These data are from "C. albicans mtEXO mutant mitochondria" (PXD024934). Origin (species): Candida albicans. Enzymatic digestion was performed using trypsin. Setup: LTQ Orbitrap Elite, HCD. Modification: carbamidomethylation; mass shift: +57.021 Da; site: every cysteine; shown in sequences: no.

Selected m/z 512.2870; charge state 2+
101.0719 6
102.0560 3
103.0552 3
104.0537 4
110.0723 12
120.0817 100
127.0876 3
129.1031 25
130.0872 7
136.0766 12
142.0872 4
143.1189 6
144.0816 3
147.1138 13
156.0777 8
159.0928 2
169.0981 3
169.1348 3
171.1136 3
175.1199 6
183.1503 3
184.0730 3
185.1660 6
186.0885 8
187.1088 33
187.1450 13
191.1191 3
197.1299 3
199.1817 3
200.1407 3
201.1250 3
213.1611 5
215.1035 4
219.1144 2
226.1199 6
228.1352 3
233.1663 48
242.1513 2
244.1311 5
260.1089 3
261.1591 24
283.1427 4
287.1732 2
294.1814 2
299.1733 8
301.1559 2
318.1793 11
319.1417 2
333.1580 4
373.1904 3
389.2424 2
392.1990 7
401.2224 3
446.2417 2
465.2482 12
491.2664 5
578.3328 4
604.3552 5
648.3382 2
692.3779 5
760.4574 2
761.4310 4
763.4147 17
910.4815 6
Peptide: LFANLFGNK
Confidence in the match: 99%
Could also be: none close
Mods: none; Precursor error: +4.4 ppm; Explained intensity: 60%; Backbone bonds with an ion: 8 of 8; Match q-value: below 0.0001; Species: Candida albicans; Neutral mass: 1022.559 Da
Peaks accounted for:
120.0817	imm. F
233.1663	a2
129.1031	y1-H2O
261.1591	b2
763.4147	b7
147.1138	y1
465.2482	y4
318.1793	y3
186.0885	int. AN
299.1733	int. ANL
130.0872	y1-NH3
910.4815	y8
692.3779	y6
244.1311	y2-NH3
578.3328	y5
333.1580	int. FAN
191.1191	int. FA-CO
228.1352	int. NL
200.1407	int. NL-CO
301.1559	y3-NH3
446.2417	b4
319.1417	int. FGN
219.1144	int. FA